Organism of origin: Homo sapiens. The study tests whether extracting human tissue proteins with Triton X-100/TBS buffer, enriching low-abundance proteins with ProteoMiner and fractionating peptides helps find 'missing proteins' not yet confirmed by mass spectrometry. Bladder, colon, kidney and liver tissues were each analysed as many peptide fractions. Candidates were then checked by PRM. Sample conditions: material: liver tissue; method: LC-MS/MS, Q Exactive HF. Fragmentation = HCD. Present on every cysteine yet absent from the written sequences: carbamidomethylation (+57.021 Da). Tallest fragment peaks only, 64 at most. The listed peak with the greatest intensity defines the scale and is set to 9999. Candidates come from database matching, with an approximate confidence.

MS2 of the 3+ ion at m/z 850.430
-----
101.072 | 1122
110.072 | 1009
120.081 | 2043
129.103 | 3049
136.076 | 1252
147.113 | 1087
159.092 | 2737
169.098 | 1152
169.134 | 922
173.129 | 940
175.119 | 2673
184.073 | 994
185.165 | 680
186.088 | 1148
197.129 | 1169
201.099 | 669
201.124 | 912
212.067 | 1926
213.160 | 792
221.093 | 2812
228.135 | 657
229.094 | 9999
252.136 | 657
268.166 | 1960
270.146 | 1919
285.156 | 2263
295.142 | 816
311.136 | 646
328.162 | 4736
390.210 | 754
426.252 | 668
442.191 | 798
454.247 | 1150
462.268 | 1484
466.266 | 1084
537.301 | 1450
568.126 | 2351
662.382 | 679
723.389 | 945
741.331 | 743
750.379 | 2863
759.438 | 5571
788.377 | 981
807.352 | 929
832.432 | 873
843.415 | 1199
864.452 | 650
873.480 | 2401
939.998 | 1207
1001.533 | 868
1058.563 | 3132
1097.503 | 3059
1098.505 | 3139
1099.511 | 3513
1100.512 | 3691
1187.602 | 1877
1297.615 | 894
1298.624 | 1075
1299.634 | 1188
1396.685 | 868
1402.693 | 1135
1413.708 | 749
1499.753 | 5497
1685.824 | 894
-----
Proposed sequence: NNVPATPVAWPSQEGQNPSLSSIR
Match confidence: very high
PTMs: none
Intensity explained: 62%
Bond coverage: 13 of 23
Protein: Carbamoyl-phosphate synthase [ammonia], mitochondrial (CPS1, P31327)
Position in protein: 1401-1424
Protein's organism: Homo sapiens
Ions assigned: 175.119 is y1+ | 462.268 is y4+ | 662.382 is y6+ | 759.438 is y7+ | 873.480 is y8+ | 1001.533 is y9+ | 1058.563 is y10+ | 1187.602 is y11+ | 1402.693 is y13+ | 1499.753 is y14+ | 750.379 is y14++ | 1685.824 is y15+ | 843.415 is y15++ | 229.094 is b2+ | 328.162 is b3+ | 864.452 is b9+ | 1298.624 is y12-NH3+ | 212.067 is b2-NH3+ | 311.136 is b3-NH3+ | 201.099 is a2+ | 169.098 is int(PA) | 169.134 is int(VP-CO) | 173.129 is int(SL-CO) | 186.088 is int(GQ) | 197.129 is int(VP) | 201.124 is int(SL) | 252.136 is int(PAT-H2O) | 268.166 is int(VPA) | 270.146 is int(PAT) | 442.191 is int(PSQE) | 454.247 is int(PVAW) | 466.266 is int(PATPV) | 537.301 is int(PATPVA) | 101.072 is immonium Q | 159.092 is immonium W | 1299.634 is y12-NH3+ iso1